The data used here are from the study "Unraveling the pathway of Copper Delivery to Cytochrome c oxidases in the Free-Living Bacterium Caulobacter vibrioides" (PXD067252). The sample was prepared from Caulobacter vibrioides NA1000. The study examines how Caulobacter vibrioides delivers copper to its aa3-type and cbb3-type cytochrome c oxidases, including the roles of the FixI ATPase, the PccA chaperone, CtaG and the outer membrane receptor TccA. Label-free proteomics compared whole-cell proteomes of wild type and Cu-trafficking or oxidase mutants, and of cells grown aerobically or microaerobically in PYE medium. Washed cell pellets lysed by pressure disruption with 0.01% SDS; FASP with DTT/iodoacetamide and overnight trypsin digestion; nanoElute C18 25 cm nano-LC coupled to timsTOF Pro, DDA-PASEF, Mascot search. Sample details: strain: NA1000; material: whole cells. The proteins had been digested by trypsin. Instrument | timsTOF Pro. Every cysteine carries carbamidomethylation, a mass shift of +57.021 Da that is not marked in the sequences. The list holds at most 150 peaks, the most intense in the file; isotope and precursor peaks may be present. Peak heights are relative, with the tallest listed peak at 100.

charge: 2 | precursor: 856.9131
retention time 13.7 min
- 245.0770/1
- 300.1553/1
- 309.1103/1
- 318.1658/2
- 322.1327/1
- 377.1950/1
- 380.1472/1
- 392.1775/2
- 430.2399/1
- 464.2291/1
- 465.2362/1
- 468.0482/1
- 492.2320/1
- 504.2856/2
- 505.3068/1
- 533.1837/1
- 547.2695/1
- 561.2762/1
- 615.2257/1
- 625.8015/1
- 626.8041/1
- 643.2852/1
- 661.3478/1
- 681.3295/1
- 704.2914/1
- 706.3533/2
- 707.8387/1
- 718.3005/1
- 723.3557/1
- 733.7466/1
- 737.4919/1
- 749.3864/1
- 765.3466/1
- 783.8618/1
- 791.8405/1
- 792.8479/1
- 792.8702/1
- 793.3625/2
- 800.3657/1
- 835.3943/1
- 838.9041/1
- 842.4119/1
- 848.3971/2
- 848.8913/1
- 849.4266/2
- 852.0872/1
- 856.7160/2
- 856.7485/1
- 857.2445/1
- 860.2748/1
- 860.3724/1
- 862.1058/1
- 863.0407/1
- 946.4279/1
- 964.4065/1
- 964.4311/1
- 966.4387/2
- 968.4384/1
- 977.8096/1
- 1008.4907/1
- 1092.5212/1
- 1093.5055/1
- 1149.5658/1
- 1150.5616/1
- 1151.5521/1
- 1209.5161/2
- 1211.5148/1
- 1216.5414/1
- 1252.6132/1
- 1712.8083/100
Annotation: y5+ (504.29), y7+ (706.35), y8+ (835.39), y9+ (964.43), y10+ (1092.52), y11+ (1149.57), y12++ (625.80), y15++ (800.37), b3+ (300.16), b7+ (749.39), b11+ (1209.52), b15++ (783.86), y4-NH3+ (430.24), y9-H2O+ (946.43), y15-NH3++ (791.84), parent-NH3++ (848.40), parent+ (1712.81), parent-NH3++ isotope (848.89), y11+ isotope (1150.56)
Match: IADYTGKEESDGSGRK
Estimated probability: 90%
Molecular formula: C70H113N21O29
Mass error: +6.0 ppm
Explained intensity: 72%
Bonds covered: 10 of 15
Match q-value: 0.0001
Species: Caulobacter vibrioides
Order taken from the database: A2-D3, S10-D11, G12-R15